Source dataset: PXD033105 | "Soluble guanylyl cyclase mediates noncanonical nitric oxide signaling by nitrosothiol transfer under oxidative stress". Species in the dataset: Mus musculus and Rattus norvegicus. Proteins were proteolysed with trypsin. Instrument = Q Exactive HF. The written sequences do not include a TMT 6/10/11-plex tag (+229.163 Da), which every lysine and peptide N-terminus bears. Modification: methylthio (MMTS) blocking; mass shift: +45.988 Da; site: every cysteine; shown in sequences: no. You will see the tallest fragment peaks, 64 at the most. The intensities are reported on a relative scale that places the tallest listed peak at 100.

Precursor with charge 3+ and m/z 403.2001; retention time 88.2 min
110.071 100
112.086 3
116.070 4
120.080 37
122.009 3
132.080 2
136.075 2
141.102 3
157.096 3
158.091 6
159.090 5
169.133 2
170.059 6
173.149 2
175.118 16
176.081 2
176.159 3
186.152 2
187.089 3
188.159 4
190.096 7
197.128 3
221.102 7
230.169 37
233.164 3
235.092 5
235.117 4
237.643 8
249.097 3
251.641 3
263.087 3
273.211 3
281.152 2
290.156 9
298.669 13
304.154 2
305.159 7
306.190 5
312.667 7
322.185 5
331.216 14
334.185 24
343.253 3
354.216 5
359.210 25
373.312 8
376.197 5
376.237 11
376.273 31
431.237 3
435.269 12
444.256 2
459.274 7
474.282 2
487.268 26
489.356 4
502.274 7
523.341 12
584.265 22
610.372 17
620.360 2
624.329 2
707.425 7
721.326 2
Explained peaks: {"y1 +R": 175.118, "y2 +F": 322.185, "y3 +L": 435.269, "y4 +C": 584.265, "y5 +H": 721.326, "b1 +E": 359.210, "b2 +Q": 487.268, "b3 +H": 624.329, "b3++": 312.667, "y1-NH3": 158.091, "y2-NH3": 305.159, "b3-NH3++": 304.154, "a1": 331.216, "a2": 459.274, "internal CL-CO": 235.092, "internal CL": 263.087, "Imm-H": 110.071, "Imm-R-NH3": 112.086, "Imm-F": 120.080, "whole tag": 230.169}
What it could be:
1. EQHCLFR (near certain, 99%)
PTMs: only the fixed ones
Formula: C49[13C]4H83N14[15N]O13S2
Calculated monoisotopic mass: 1206.5841 Da
Matched intensity: 57%
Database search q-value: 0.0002
Measured neutral mass: 1206.578 Da
Residues whose order the peaks leave open: none